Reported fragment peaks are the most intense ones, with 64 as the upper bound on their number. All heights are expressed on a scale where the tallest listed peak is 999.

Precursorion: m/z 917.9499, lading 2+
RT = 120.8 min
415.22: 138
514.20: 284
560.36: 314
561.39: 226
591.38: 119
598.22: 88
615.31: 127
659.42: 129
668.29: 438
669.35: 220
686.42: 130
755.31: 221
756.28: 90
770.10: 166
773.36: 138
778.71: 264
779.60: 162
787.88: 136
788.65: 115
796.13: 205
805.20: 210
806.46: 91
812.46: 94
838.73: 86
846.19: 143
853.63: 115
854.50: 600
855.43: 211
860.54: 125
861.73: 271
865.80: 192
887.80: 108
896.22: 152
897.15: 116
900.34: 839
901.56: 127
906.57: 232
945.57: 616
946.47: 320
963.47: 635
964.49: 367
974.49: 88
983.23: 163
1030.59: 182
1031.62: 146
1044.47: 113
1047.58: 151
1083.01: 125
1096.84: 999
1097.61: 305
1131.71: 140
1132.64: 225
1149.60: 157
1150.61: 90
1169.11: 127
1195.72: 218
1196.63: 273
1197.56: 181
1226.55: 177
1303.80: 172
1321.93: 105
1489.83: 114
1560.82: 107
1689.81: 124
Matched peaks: 963.47 -> y9, 854.50 -> b8-H2O, 668.29 -> b6-H2O, 964.49 -> y9+i, 514.20 -> b4, 906.57 -> y8, 755.31 -> b7-H2O, 669.35 -> b6-H2O+i, 855.43 -> b8-H2O+i, 805.20 -> y7, 1030.59 -> b10, 1226.55 -> b12-H2O, 1149.60 -> y11, 1031.62 -> b10+i, 415.22 -> b3, 773.36 -> b7, 686.42 -> b6, 615.31 -> b5, 591.38 -> y5, 1044.47 -> y10-H2O, 756.28 -> b7-H2O+i, 1150.61 -> y11+i
Assignment: [Carbamyl]-EELVTASVGTTLDEAEK
Assignment confidence: strong
Modified residues: carbamylation on the N-terminus | Formula: C76H127N19O33 | Theoretical neutral mass: 1833.8844 Da | Share of listed intensity explained: 36% | Backbone bonds with an ion: 9 of 16 | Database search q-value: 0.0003 | Protein match: Inosine-5'-monophosphate dehydrogenase (guaB, P21879) | Observed mass: 1833.885 Da

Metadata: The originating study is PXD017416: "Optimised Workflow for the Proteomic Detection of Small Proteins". The analysed material came from Bacillus subtilis subsp. subtilis str. 168. The sample: strain: 168 trp+; material: cells; extract: Lys-C digest; method: LTQ Orbitrap Elite, CID. Fragment ions were generated by CID. Low-resolution MS/MS; allow 0.5 m/z on fragment masses.